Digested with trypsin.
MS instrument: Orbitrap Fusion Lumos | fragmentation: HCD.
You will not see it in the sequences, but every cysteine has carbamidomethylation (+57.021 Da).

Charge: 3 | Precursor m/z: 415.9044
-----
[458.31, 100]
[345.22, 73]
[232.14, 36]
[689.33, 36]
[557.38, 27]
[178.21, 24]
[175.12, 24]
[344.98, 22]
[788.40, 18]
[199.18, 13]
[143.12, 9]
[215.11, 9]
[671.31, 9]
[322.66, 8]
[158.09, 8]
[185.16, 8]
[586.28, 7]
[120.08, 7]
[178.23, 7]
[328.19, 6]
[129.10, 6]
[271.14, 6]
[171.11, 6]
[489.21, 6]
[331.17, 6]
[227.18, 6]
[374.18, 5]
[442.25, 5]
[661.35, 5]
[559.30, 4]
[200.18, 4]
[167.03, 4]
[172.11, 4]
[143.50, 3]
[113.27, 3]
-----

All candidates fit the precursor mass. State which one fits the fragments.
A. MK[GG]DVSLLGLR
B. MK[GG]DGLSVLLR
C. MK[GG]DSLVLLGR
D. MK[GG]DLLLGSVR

Pick C, MK[GG]DSLVLLGR. Matched ions (b and y): 6 for A, 3 for B, 9 for C and 3 for D.

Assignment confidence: 99%
Assignments: 175.12 [y1 +R] | 232.14 [y2 +G] | 345.22 [y3 +L] | 458.31 [y4 +L] | 557.38 [y5 +V] | 374.18 [b2 +MK[GG]] | 489.21 [b3 +D] | 689.33 [b5 +SL] | 788.40 [b6 +V] | 158.09 [y1-NH3] | 215.11 [y2-NH3] | 671.31 [b5-H2O] | 143.12 [internal-LG-CO] | 171.11 [internal-LG] | 199.18 [internal-LL-CO] | 227.18 [internal-LL]